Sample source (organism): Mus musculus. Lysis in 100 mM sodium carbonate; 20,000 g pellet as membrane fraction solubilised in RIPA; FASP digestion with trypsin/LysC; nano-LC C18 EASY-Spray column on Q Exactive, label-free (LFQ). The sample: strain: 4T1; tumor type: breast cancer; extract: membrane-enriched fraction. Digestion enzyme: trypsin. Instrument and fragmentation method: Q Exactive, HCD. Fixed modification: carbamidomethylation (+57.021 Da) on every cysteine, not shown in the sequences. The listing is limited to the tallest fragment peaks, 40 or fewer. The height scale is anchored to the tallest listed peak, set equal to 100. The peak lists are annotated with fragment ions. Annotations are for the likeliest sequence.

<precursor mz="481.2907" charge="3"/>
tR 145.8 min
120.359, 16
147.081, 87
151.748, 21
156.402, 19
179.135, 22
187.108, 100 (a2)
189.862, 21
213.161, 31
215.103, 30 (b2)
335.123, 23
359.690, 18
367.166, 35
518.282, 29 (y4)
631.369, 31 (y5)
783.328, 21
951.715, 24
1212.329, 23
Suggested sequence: DVALVLTVLLEEK (prob. 90%)
Modified residues: none | Monoisotopic mass: 1440.8439 Da | Explained intensity: 35% | Bond coverage: 3 of 12 | Protein match: Torsin-1A-interacting protein 1 (Tor1aip1, Q921T2) | Measured neutral mass: 1440.850 Da | Stretches of unproven order: D1-V2, A3-V8, L10-K13